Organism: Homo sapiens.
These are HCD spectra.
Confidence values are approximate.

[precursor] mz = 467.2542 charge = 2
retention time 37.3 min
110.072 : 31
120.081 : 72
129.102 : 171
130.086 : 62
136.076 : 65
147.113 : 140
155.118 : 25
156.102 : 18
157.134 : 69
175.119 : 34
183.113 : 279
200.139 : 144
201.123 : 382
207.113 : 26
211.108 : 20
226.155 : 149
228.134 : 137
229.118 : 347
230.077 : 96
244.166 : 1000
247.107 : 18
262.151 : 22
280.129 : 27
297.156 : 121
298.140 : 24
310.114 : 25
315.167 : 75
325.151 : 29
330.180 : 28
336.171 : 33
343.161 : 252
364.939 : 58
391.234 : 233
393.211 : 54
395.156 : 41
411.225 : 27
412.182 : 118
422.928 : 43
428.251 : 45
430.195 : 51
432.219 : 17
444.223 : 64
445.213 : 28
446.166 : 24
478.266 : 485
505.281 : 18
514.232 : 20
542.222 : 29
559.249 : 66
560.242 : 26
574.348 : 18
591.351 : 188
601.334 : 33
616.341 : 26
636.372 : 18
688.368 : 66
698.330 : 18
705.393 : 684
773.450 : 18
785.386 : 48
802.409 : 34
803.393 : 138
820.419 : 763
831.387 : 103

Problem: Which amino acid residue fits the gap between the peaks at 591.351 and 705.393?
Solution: A difference of 114.042 is observed; it matches asparagine (N), residue mass 114.043.

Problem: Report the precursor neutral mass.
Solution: By the relation M = (m/z − 1.00728) × 2, M is 932.494 Da.

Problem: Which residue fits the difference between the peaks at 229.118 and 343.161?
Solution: gap=114.043; residue=asparagine (N); residue mass=114.043

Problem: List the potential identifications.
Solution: LDNISFPK (0.99)

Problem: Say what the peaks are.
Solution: 147.113 [y(1)], 244.166 [y(2)], 391.234 [y(3)], 478.266 [y(4)], 591.351 [y(5)], 705.393 [y(6)], 820.419 [y(7)], 229.118 [b(2)], 343.161 [b(3)], 129.102 [y(1)-18], 130.086 [y(1)-17], 226.155 [y(2)-18], 688.368 [y(6)-17], 802.409 [y(7)-18], 803.393 [y(7)-17], 211.108 [b(2)-18], 325.151 [b(3)-18], 201.123 [a(2)], 315.167 [a(3)], 200.139 [int NI-28], 228.134 [int NI], 230.077 [int DN], 430.195 [int DNIS], 120.081 [immonium F]

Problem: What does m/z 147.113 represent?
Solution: m/z: 147.113 | Ion: y(1) | Description: the last residue (K), charge 1+

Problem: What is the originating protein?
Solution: Proteasome subunit beta type-2 (PSMB2, P49721), residues 191 to 198.

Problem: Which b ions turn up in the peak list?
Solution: b2 and b3.